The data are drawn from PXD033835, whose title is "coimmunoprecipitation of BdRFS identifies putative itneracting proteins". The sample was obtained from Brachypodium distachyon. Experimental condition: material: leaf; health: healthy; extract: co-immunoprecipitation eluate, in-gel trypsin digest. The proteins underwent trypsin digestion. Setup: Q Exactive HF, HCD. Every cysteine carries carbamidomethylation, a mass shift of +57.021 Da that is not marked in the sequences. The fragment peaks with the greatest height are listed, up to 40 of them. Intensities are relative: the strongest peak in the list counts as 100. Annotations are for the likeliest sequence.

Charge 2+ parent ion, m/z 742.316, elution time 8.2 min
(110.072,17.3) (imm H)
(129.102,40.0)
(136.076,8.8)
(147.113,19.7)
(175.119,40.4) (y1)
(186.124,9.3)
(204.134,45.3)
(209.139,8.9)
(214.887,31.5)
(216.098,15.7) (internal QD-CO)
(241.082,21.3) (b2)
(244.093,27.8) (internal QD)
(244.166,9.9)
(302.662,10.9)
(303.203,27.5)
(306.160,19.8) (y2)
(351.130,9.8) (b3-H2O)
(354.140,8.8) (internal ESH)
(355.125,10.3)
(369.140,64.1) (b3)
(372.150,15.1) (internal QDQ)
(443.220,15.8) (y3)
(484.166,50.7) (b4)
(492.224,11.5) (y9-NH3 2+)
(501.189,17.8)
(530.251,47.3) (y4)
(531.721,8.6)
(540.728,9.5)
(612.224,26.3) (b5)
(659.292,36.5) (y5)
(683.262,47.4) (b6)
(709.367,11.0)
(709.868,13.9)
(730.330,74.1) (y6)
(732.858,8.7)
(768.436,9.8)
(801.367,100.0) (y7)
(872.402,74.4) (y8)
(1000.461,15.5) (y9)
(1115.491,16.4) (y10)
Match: [Gln->pyro-Glu]-QEQDQAAAESHMR
Conf.: very high, 99%
Mods: cyclisation to pyroglutamate on the N-terminus; Calculated monoisotopic mass: 1482.6158 Da; Explained intensity: 72%; Cleavages seen: 11 of 12; Measured neutral mass: 1482.617 Da; Residues whose order the peaks leave open: Q1-E2